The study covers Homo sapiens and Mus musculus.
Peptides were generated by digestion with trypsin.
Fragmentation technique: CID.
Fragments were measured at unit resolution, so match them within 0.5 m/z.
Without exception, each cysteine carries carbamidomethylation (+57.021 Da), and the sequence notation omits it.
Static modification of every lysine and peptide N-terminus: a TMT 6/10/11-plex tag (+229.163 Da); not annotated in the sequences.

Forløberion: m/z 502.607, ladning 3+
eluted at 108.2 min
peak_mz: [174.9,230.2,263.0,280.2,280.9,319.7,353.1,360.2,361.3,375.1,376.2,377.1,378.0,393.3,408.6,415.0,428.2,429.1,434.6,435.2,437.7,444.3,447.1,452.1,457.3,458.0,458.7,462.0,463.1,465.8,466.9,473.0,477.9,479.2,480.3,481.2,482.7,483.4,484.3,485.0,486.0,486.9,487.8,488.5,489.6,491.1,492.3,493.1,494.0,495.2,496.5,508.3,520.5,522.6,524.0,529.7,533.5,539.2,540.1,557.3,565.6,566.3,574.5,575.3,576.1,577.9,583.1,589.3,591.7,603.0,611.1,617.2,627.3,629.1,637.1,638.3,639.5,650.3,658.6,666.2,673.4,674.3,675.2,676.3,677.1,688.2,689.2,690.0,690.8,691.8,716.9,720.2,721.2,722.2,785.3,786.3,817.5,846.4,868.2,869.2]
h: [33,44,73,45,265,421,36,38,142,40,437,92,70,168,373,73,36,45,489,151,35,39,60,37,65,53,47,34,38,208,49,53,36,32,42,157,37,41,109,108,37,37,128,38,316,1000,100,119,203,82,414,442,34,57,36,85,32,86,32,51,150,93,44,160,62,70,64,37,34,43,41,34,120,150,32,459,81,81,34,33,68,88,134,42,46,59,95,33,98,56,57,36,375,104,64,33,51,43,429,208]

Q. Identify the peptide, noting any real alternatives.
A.
  YQEAFFDK: 99%

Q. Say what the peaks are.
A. y3++ 319.7 | b4++ 361.3 | y1 376.2 | y1 isotope 377.1 | y4++ 393.3 | b5++ 434.6 | y6-H2O++ 484.3 | y2 491.1 | y2 isotope 492.3 | y6++ or a2 493.1 | p-H2O+++ 496.5 | b6++ 508.3 | b7++ 565.6 | y3 638.3 | b3 650.3 | b4 721.2 | b4 isotope 722.2 | y4 785.3 | y4 isotope 786.3 | b5 868.2 | b5 isotope 869.2

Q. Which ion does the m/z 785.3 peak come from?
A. Peak m/z 785.3 -> y4: the last 4 residues (FFDK), charge 1+.

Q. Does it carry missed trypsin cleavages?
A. It has none.

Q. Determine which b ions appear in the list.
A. b3, b4, b5, b6 and b7.

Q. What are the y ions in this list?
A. y1, y2, y3 and y4.